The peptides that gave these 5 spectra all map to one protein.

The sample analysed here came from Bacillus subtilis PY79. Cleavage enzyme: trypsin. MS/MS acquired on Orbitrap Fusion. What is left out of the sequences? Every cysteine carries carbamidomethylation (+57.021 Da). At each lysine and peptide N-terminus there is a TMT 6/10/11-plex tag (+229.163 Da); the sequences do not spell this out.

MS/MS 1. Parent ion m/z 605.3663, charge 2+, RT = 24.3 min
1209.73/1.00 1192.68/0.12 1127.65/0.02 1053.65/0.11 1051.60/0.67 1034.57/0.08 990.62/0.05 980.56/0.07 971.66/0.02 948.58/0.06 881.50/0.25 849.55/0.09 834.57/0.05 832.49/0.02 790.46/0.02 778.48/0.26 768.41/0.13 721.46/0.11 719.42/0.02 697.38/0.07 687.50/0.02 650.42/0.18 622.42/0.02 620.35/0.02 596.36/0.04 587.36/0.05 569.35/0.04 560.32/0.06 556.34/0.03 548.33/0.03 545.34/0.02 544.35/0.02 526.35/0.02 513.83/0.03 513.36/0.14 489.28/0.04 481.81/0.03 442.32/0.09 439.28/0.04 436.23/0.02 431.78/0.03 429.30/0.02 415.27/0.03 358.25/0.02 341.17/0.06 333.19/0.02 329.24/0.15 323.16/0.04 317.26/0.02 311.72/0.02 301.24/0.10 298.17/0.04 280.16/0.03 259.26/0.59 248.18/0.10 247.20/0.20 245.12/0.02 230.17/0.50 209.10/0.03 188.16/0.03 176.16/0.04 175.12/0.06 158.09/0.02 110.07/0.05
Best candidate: VIAHAGVASR
Estimated confidence: 0.99
Fragment annotation:
1209.73/1.00(parent+) 1192.68/0.12(unassigned) 1127.65/0.02(unassigned) 1053.65/0.11(unassigned) 1051.60/0.67(unassigned) 1034.57/0.08(unassigned) 990.62/0.05(unassigned) 980.56/0.07(unassigned) 971.66/0.02(unassigned) 948.58/0.06(b8+) 881.50/0.25(y9+) 849.55/0.09(unassigned) 834.57/0.05(unassigned) 832.49/0.02(unassigned) 790.46/0.02(unassigned) 778.48/0.26(b6+) 768.41/0.13(y8+) 721.46/0.11(b5+) 719.42/0.02(unassigned) 697.38/0.07(y7+) 687.50/0.02(unassigned) 650.42/0.18(b4+) 622.42/0.02(a4+) 620.35/0.02(unassigned) 596.36/0.04(parent-H2O++) 587.36/0.05(unassigned) 569.35/0.04(unassigned) 560.32/0.06(y6+) 556.34/0.03(unassigned) 548.33/0.03(unassigned) 545.34/0.02(unassigned) 544.35/0.02(unassigned) 526.35/0.02(unassigned) 513.83/0.03(unassigned) 513.36/0.14(b3+) 489.28/0.04(y5+) 481.81/0.03(unassigned) 442.32/0.09(b2+) 439.28/0.04(b7++) 436.23/0.02(unassigned) 431.78/0.03(unassigned) 429.30/0.02(unassigned) 415.27/0.03(unassigned) 358.25/0.02(unassigned) 341.17/0.06(unassigned) 333.19/0.02(y3+) 329.24/0.15(b1+) 323.16/0.04(unassigned) 317.26/0.02(unassigned) 311.72/0.02(unassigned) 301.24/0.10(a1+) 298.17/0.04(unassigned) 280.16/0.03(unassigned) 259.26/0.59(unassigned) 248.18/0.10(unassigned) 247.20/0.20(unassigned) 245.12/0.02(y2-NH3+) 230.17/0.50(cleaved tag) 209.10/0.03(unassigned) 188.16/0.03(unassigned) 176.16/0.04(unassigned) 175.12/0.06(y1+) 158.09/0.02(y1-NH3+) 110.07/0.05(imm(H))

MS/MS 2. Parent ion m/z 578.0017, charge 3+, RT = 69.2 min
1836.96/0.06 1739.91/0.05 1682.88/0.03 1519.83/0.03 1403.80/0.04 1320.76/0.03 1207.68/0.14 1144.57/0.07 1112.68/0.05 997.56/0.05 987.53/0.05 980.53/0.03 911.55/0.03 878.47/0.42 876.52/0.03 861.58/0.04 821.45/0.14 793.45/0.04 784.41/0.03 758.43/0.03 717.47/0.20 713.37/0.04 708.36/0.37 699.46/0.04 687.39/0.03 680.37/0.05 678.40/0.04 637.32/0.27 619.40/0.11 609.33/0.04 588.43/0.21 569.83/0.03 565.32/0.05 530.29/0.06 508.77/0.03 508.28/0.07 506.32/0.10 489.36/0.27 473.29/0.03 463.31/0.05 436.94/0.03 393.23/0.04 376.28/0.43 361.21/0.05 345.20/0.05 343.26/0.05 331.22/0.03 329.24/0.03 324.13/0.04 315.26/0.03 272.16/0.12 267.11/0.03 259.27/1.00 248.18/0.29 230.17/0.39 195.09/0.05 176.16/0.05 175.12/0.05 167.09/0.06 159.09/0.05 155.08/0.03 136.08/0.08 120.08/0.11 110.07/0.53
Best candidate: MFEAIGHEVIK
Estimated confidence: 0.99
Fragment annotation:
1836.96/0.06(unassigned) 1739.91/0.05(unassigned) 1682.88/0.03(unassigned) 1519.83/0.03(unassigned) 1403.80/0.04(unassigned) 1320.76/0.03(unassigned) 1207.68/0.14(unassigned) 1144.57/0.07(b8+) 1112.68/0.05(unassigned) 997.56/0.05(unassigned) 987.53/0.05(unassigned) 980.53/0.03(unassigned) 911.55/0.03(y6+) 878.47/0.42(b6+) 876.52/0.03(unassigned) 861.58/0.04(unassigned) 821.45/0.14(b5+) 793.45/0.04(a5+) 784.41/0.03(unassigned) 758.43/0.03(unassigned) 717.47/0.20(y4+) 713.37/0.04(unassigned) 708.36/0.37(b4+) 699.46/0.04(y4-H2O+) 687.39/0.03(unassigned) 680.37/0.05(a4+) 678.40/0.04(unassigned) 637.32/0.27(b3+) 619.40/0.11(unassigned) 609.33/0.04(a3+) 588.43/0.21(y3+) 569.83/0.03(unassigned) 565.32/0.05(unassigned) 530.29/0.06(unassigned) 508.77/0.03(unassigned) 508.28/0.07(b2+) 506.32/0.10(unassigned) 489.36/0.27(y2+) 473.29/0.03(unassigned) 463.31/0.05(unassigned) 436.94/0.03(unassigned) 393.23/0.04(unassigned) 376.28/0.43(y1+) 361.21/0.05(b1+) 345.20/0.05(unassigned) 343.26/0.05(unassigned) 331.22/0.03(unassigned) 329.24/0.03(unassigned) 324.13/0.04(internal GHE) 315.26/0.03(unassigned) 272.16/0.12(unassigned) 267.11/0.03(internal HE) 259.27/1.00(unassigned) 248.18/0.29(unassigned) 230.17/0.39(cleaved tag) 195.09/0.05(internal GH) 176.16/0.05(unassigned) 175.12/0.05(unassigned) 167.09/0.06(internal GH-CO) 159.09/0.05(unassigned) 155.08/0.03(unassigned) 136.08/0.08(unassigned) 120.08/0.11(imm(F)) 110.07/0.53(imm(H))

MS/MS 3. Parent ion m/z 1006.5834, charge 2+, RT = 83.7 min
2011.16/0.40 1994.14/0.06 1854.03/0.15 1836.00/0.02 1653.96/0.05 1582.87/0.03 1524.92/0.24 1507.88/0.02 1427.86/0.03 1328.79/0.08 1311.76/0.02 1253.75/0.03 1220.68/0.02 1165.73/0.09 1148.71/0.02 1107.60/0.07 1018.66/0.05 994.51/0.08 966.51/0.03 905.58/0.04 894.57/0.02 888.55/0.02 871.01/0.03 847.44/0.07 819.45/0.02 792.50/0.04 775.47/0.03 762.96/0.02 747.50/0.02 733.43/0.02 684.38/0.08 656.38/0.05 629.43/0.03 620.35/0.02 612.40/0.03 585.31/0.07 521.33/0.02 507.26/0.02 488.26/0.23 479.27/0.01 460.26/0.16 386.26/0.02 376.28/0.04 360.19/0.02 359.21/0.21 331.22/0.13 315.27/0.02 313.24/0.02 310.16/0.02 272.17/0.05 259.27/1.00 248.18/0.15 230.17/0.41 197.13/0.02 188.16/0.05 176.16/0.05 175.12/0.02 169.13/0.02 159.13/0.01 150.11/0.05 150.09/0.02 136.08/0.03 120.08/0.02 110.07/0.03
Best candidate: EEPVYFLLYKPR
Estimated confidence: 0.99
Fragment annotation:
2011.16/0.40(unassigned) 1994.14/0.06(unassigned) 1854.03/0.15(unassigned) 1836.00/0.02(unassigned) 1653.96/0.05(y11+) 1582.87/0.03(unassigned) 1524.92/0.24(y10+) 1507.88/0.02(unassigned) 1427.86/0.03(y9+) 1328.79/0.08(y8+) 1311.76/0.02(y8-NH3+) 1253.75/0.03(unassigned) 1220.68/0.02(b8+) 1165.73/0.09(y7+) 1148.71/0.02(y7-NH3+) 1107.60/0.07(b7+) 1018.66/0.05(y6+) 994.51/0.08(b6+) 966.51/0.03(a6+) 905.58/0.04(y5+) 894.57/0.02(unassigned) 888.55/0.02(y5-NH3+) 871.01/0.03(b10++) 847.44/0.07(b5+) 819.45/0.02(a5+) 792.50/0.04(y4+) 775.47/0.03(y4-NH3+) 762.96/0.02(y10++) 747.50/0.02(internal LLYK) 733.43/0.02(internal PVYFLL) 684.38/0.08(b4+) 656.38/0.05(y8-NH3++) 629.43/0.03(y3+) 620.35/0.02(internal PVYFL) 612.40/0.03(y3-NH3+) 585.31/0.07(b3+) 521.33/0.02(internal YK) 507.26/0.02(internal PVYF) 488.26/0.23(b2+) 479.27/0.01(unassigned) 460.26/0.16(a2+) 386.26/0.02(unassigned) 376.28/0.04(unassigned) 360.19/0.02(internal PVY) 359.21/0.21(b1+) 331.22/0.13(a1+) 315.27/0.02(unassigned) 313.24/0.02(unassigned) 310.16/0.02(unassigned) 272.17/0.05(y2+) 259.27/1.00(unassigned) 248.18/0.15(unassigned) 230.17/0.41(cleaved tag) 197.13/0.02(internal PV) 188.16/0.05(unassigned) 176.16/0.05(unassigned) 175.12/0.02(y1+) 169.13/0.02(internal PV-CO) 159.13/0.01(unassigned) 150.11/0.05(unassigned) 150.09/0.02(unassigned) 136.08/0.03(imm(Y)) 120.08/0.02(imm(F)) 110.07/0.03(unassigned)

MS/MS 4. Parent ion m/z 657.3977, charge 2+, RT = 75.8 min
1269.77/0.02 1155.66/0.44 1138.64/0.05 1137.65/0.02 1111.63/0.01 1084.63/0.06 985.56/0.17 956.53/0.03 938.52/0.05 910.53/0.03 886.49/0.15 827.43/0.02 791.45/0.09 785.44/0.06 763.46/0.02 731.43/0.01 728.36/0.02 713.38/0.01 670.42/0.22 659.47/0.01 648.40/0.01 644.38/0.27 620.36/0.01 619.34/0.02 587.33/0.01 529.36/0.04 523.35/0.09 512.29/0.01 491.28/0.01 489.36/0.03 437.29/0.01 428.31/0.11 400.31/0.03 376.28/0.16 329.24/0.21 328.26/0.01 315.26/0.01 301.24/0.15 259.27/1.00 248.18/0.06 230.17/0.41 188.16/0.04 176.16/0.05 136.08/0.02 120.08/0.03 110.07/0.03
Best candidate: VVTDFFK
Estimated confidence: 0.99
Fragment annotation:
1269.77/0.02(unassigned) 1155.66/0.44(unassigned) 1138.64/0.05(unassigned) 1137.65/0.02(unassigned) 1111.63/0.01(unassigned) 1084.63/0.06(unassigned) 985.56/0.17(y6+) 956.53/0.03(unassigned) 938.52/0.05(b6+) 910.53/0.03(a6+) 886.49/0.15(y5+) 827.43/0.02(unassigned) 791.45/0.09(b5+) 785.44/0.06(y4+) 763.46/0.02(a5+) 731.43/0.01(unassigned) 728.36/0.02(unassigned) 713.38/0.01(unassigned) 670.42/0.22(y3+) 659.47/0.01(unassigned) 648.40/0.01(parent-H2O++) 644.38/0.27(b4+) 620.36/0.01(unassigned) 619.34/0.02(unassigned) 587.33/0.01(unassigned) 529.36/0.04(b3+) 523.35/0.09(y2+) 512.29/0.01(unassigned) 491.28/0.01(unassigned) 489.36/0.03(unassigned) 437.29/0.01(unassigned) 428.31/0.11(b2+) 400.31/0.03(a2+) 376.28/0.16(y1+) 329.24/0.21(b1+) 328.26/0.01(unassigned) 315.26/0.01(unassigned) 301.24/0.15(a1+) 259.27/1.00(unassigned) 248.18/0.06(unassigned) 230.17/0.41(cleaved tag) 188.16/0.04(unassigned) 176.16/0.05(unassigned) 136.08/0.02(unassigned) 120.08/0.03(imm(F)) 110.07/0.03(unassigned)

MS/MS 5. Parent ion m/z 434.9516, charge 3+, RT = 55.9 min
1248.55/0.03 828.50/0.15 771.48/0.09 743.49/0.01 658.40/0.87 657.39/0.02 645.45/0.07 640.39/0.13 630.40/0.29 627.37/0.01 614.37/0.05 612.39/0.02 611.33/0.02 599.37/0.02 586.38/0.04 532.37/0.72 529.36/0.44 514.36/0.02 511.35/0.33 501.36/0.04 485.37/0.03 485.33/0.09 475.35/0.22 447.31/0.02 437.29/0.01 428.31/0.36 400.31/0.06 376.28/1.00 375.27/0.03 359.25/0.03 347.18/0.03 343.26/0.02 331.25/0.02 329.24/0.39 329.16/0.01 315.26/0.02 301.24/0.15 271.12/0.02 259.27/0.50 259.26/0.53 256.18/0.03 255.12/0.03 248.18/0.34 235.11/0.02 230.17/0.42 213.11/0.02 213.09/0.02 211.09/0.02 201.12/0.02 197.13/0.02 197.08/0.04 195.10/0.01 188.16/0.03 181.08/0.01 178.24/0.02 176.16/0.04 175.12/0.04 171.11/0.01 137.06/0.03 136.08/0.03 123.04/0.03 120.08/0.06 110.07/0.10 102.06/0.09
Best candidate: VVTELGVK
Estimated confidence: 0.99
Fragment annotation:
1248.55/0.03(unassigned) 828.50/0.15(b6+) 771.48/0.09(b5+) 743.49/0.01(a5+) 658.40/0.87(b4+) 657.39/0.02(unassigned) 645.45/0.07(y4+) 640.39/0.13(b4-H2O+) 630.40/0.29(a4+) 627.37/0.01(unassigned) 614.37/0.05(unassigned) 612.39/0.02(unassigned) 611.33/0.02(unassigned) 599.37/0.02(unassigned) 586.38/0.04(unassigned) 532.37/0.72(y3+) 529.36/0.44(b3+) 514.36/0.02(y3-H2O+) 511.35/0.33(b3-H2O+) 501.36/0.04(a3+) 485.37/0.03(unassigned) 485.33/0.09(unassigned) 475.35/0.22(y2+) 447.31/0.02(unassigned) 437.29/0.01(unassigned) 428.31/0.36(b2+) 400.31/0.06(a2+) 376.28/1.00(y1+) 375.27/0.03(unassigned) 359.25/0.03(y1-NH3+) 347.18/0.03(unassigned) 343.26/0.02(unassigned) 331.25/0.02(unassigned) 329.24/0.39(b1+) 329.16/0.01(unassigned) 315.26/0.02(unassigned) 301.24/0.15(a1+) 271.12/0.02(unassigned) 259.27/0.50(unassigned) 259.26/0.53(unassigned) 256.18/0.03(unassigned) 255.12/0.03(unassigned) 248.18/0.34(unassigned) 235.11/0.02(unassigned) 230.17/0.42(cleaved tag) 213.11/0.02(unassigned) 213.09/0.02(unassigned) 211.09/0.02(unassigned) 201.12/0.02(internal VT) 197.13/0.02(unassigned) 197.08/0.04(unassigned) 195.10/0.01(unassigned) 188.16/0.03(unassigned) 181.08/0.01(unassigned) 178.24/0.02(unassigned) 176.16/0.04(unassigned) 175.12/0.04(unassigned) 171.11/0.01(internal LG) 137.06/0.03(unassigned) 136.08/0.03(unassigned) 123.04/0.03(unassigned) 120.08/0.06(unassigned) 110.07/0.10(unassigned) 102.06/0.09(imm(E))

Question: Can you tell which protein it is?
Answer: Ribosomal large subunit pseudouridine synthase B (rluB, P35159).

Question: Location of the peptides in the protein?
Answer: VIAHAGVASR (7-16), VVTELGVK (34-41), EEPVYFLLYKPR (58-69), VVTDFFK (83-89), MFEAIGHEVIK (193-203).

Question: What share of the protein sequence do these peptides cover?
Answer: 20% of the sequence (48 out of 244 residues).